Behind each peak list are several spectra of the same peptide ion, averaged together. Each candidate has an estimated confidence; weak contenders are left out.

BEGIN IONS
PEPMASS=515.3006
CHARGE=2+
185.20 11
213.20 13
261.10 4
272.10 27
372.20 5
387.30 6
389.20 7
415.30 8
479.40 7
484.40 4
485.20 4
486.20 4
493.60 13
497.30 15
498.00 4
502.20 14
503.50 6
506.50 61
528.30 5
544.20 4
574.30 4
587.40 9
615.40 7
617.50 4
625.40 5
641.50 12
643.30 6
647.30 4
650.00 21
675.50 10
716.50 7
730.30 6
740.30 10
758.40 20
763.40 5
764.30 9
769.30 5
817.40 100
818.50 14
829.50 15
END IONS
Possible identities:
* VISDLLQNK (0.99)
Mods: none | Theoretical neutral mass: 1028.5866 Da | Backbone bonds with an ion: 6 of 8 | Protein: DNA polymerase delta catalytic subunit (pol3, P30316) | Order not shown by the fragments: V1-I2, N8-K9
Explained peaks:
a(2): 185.20
b(2): 213.20
y(2): 261.10
a(3): 272.10
y(3)-NH3: 372.20
a(4): 387.30
y(3): 389.20
b(4): 415.30
y(4)-NH3: 485.20
y(4): 502.20
precursor-H2O++: 506.50
b(5): 528.30
y(5): 615.40
b(6): 641.50
y(6): 730.30
b(7): 769.30
y(7): 817.40
y(7) 13C: 818.50

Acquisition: Sample origin: Schizosaccharomyces pombe. How were the ions fragmented? By CID. Expect fragment mass errors of up to 0.5 m/z.